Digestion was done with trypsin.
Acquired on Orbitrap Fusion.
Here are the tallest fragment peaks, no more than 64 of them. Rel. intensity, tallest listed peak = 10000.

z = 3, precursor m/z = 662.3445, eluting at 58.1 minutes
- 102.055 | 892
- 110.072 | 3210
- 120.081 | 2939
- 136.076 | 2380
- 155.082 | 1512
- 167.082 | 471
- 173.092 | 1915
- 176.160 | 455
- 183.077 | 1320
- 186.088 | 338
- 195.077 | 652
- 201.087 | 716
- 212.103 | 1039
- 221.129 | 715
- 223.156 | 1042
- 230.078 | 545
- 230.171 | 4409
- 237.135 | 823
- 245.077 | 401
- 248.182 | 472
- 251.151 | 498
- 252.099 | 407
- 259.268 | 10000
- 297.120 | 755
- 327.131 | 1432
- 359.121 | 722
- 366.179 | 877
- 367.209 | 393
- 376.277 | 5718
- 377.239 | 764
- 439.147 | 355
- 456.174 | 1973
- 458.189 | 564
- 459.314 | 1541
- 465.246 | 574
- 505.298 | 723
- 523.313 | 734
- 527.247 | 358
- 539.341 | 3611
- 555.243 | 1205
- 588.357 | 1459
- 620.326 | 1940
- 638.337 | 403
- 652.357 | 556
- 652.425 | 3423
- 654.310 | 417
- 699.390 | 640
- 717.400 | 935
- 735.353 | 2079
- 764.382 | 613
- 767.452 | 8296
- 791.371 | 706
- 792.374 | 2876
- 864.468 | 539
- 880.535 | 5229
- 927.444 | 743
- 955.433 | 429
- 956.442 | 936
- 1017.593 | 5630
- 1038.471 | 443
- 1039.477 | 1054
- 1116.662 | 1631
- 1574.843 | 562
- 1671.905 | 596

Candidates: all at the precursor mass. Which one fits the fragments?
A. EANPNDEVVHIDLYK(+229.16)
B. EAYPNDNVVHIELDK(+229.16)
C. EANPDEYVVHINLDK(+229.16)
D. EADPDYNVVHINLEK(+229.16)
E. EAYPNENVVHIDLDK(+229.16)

EANPNDEVVHIDLYK(+229.16), choice A.

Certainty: 0.99
Marked peaks: a1 (102.055), immonium H (110.072), immonium Y (136.076), a2 (173.092), b2-H2O (183.077), AN internal (186.088), b2 (201.087), NP internal (212.103), HI-CO internal (223.156), ND internal (230.078), whole tag (230.171), VH internal (237.135), DE internal (245.077), HI internal (251.151), b3-H2O (297.120), PND internal (327.131), NDE internal (359.121), HID internal (366.179), y1 (376.277), PNDE internal (456.174), NDEV internal (458.189), EVVH internal (465.246), y2 (539.341), PNDEV internal (555.243), y3 (652.425), PNDEVV internal (654.310), y4 (767.452), y5 (880.535), y6 (1017.593), y7 (1116.662)